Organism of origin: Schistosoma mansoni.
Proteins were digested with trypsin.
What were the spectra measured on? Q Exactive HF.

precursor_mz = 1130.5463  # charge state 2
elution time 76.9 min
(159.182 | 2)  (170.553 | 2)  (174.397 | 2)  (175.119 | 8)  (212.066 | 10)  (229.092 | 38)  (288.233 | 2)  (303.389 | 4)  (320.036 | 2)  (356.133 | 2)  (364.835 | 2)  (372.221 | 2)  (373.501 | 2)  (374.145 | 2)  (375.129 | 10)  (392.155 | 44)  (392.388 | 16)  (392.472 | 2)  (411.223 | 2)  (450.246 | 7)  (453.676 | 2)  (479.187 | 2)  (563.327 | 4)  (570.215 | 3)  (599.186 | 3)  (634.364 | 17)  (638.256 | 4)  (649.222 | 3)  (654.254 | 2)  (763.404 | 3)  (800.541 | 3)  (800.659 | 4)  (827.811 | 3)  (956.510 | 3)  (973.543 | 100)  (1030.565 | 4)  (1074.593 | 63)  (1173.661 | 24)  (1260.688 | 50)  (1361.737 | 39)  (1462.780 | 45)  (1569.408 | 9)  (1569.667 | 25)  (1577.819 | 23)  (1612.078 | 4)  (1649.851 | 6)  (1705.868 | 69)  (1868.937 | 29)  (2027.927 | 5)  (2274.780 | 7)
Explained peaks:
973.54	y8
1705.87	y16
1074.59	y9
1260.69	y11
1462.78	y13
392.16	b3
1361.74	y12
229.09	b2
1868.94	y17
1173.66	y10
1577.82	y14
634.36	y5
375.13	b3-NH3
212.07	b2-NH3
175.12	y1
450.25	y3
563.33	y4
956.51	y8-NH3
763.40	y6
411.22	int. PLEA
374.15	b3-H2O
Possible identities:
1) NNYYGADTTSVTPLEALFQR (confidence 99%)
Calculated mass: 2259.0808 Da | Share of listed intensity explained: 82% | Cleavages seen: 15 of 19 | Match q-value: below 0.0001 | Source protein: Rab GDP dissociation inhibitor (G4VC25) | Organism: Schistosoma mansoni | Neutral mass: 2259.078 Da